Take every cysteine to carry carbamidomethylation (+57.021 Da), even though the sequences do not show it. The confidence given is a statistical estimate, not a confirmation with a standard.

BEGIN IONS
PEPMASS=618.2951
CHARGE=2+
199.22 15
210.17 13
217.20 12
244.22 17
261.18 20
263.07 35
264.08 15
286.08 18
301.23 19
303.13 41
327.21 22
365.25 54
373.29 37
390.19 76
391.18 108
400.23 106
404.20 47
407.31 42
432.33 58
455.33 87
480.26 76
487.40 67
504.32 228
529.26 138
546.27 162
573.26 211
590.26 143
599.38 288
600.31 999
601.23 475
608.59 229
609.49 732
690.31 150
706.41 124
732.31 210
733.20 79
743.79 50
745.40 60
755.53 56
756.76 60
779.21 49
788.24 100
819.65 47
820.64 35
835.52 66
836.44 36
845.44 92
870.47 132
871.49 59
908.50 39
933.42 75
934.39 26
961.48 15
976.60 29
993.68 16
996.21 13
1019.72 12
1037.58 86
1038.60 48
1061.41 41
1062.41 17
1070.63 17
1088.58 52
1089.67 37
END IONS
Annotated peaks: b2 = 263.07, y2 = 303.13, b3-H2O = 373.29, b3 = 391.18, y3 = 432.33, b4 = 504.32, y4-NH3 = 529.26, y4 = 546.27, parent-H2O++ = 609.49, b5 = 690.31, y5 = 732.31, y5 iso1 = 733.20, y6 = 845.44, b7 = 933.42, b7 iso1 = 934.39, b8 = 1061.41, b8 iso1 = 1062.41
Potential peptides:
1. [Formyl]-YAQLWNEQR 0.90
Modifications: formylation on the N-terminus | Monoisotopic mass: 1234.5731 Da | Precursor mass error: +2.1 ppm | Cleavages seen: 7 of 8 | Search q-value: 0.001 | Measured neutral mass: 1234.576 Da

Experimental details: The biological source of the sample is Arabidopsis thaliana. Digestion was done with trypsin. Instrument of acquisition: LTQ Orbitrap Velos. Low-resolution MS/MS; allow 0.5 m/z on fragment masses.